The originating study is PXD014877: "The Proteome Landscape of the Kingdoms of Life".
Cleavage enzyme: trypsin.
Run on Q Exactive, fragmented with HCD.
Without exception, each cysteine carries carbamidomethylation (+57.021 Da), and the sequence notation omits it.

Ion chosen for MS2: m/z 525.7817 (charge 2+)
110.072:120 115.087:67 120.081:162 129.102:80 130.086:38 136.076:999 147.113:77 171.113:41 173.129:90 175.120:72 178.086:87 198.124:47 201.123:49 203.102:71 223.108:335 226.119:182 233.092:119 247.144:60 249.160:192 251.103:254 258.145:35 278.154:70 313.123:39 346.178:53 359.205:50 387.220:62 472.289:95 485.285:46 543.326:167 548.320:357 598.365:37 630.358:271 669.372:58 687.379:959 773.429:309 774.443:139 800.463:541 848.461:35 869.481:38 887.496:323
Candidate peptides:
- YSLGSALRPS: 99%
Modified residues: none | Precursor error: -1.6 ppm | Intensity explained: 67% | Neutral mass: 1049.549 Da | Residues the ladder does not order: P9-S10
Fragment assignments:
  136.076 Imm-Y
  171.113 internal LG
  173.129 internal SL-CO
  201.123 internal SL
  203.102 y2
  223.108 a2
  233.092 b2-H2O
  251.103 b2
  258.145 internal SLG
  346.178 b3-H2O
  359.205 y3
  472.289 y4
  543.326 y5
  630.358 y6
  669.372 y7-H2O
  687.379 y7
  800.463 y8
  848.461 b8
  869.481 y9-H2O
  887.496 y9